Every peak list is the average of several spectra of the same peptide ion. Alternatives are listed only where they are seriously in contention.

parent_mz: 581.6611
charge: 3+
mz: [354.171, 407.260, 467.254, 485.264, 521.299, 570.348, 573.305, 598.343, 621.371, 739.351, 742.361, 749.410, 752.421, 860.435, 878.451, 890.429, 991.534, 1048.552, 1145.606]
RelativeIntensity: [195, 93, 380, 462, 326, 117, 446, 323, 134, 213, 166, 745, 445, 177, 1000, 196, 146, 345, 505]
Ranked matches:
1. IGVNTIPGIEEVNIFK (prob. 0.99)
PTMs: none
Monoisotopic mass: 1741.9614 Da
Matched intensity: 86%
Order taken from the database: I1-T5, E11-V12, I14-K16
What each peak is: 407.260: y3 | 521.299: y4 | 749.410: y6 | 878.451: y7 | 991.534: y8 | 1048.552: y9 | 1145.606: y10 | 573.305: y10²⁺ | 485.264: b5 | 598.343: b6 | 752.421: b8 | 860.435: y7-H2O | 467.254: b5-H2O | 570.348: a6

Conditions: Organism of origin: Zea mays. Fragmentation = CID.